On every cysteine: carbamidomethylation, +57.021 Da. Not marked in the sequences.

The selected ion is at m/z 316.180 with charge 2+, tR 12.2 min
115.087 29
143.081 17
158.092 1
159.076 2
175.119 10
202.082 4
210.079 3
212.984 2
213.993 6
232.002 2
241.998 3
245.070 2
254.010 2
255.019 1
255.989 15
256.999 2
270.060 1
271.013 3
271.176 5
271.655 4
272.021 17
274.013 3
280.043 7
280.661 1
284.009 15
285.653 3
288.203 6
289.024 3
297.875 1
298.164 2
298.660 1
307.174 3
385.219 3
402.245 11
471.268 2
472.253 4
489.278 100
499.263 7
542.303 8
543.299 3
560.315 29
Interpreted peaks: 115.087: a2, 143.081: b2, 158.092: y1-NH3, 159.076: internal AS, 175.119: y1, 202.082: internal SN, 271.176: y2-NH3, 271.655: y5-H2O^2, 280.661: y5^2, 288.203: y2, 307.174: precursor-H2O^2, 385.219: y3-NH3, 402.245: y3, 471.268: y4-H2O, 472.253: y4-NH3, 489.278: y4, 542.303: y5-H2O, 560.315: y5
Possible peptides:
1. AASNLR (99%)
PTMs: none
Monoisotopic mass: 630.3449 Da
Bond coverage: 5 of 5
Observed mass: 630.345 Da
Stretches of unproven order: none

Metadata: Species sampled: Homo sapiens. Enzyme used for proteolysis: trypsin. The method of fragmentation was HCD.